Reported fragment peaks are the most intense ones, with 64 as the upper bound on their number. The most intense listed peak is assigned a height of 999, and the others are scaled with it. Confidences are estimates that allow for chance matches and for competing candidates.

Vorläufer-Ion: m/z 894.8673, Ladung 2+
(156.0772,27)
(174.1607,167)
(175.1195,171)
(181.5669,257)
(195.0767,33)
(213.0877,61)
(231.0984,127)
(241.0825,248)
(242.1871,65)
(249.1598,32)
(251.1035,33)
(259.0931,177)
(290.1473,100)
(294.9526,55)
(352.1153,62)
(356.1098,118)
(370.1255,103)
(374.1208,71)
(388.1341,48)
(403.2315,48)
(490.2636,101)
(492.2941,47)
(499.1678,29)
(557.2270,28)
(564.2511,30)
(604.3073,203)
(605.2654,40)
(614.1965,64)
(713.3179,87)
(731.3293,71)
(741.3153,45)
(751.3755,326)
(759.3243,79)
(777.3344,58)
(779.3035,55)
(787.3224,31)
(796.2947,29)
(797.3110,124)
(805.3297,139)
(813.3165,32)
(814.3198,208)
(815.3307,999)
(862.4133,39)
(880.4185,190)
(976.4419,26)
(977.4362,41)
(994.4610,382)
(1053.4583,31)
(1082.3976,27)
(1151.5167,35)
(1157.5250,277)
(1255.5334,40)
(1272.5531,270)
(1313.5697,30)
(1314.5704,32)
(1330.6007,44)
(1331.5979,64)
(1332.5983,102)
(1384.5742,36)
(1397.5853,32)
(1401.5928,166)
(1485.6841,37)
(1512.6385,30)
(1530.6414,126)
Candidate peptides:
1. EEEEDYNEFNSIDR - confident
Formula: C74H105N19O33
Error: +4.4 ppm
Matched intensity: 51%
Bond coverage: 12 of 13
Species: Saccharomyces cerevisiae
Observed mass: 1787.720 Da
Order taken from the database: none
Peaks accounted for: 175.1195 is y_1+, 231.0984 is a_2+, 241.0825 is b_2-H2O+, 259.0931 is b_2+, 290.1473 is y_2+, 356.1098 is internal EED-H2O, 370.1255 is b_3-H2O+, 374.1208 is internal EED, 388.1341 is b_3+, 403.2315 is y_3+, 490.2636 is y_4+, 499.1678 is b_4-H2O+, 604.3073 is y_5+, 614.1965 is b_5-H2O+, 751.3755 is y_6+, 862.4133 is y_7-H2O+, 880.4185 is y_7+, 977.4362 is y_8-NH3+, 994.4610 is y_8+, 1157.5250 is y_9+, 1255.5334 is y_10-NH3+, 1272.5531 is y_10+, 1384.5742 is y_11-NH3+, 1401.5928 is y_11+, 1512.6385 is y_12-H2O+, 1530.6414 is y_12+

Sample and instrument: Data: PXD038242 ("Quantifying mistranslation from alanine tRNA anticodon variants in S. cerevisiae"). The sample analysed here came from Saccharomyces cerevisiae. Sample conditions: material: cells; medium: medium lacking leucine and uracil. The digestion used trypsin. Instrument = Orbitrap Eclipse; fragmentation = HCD.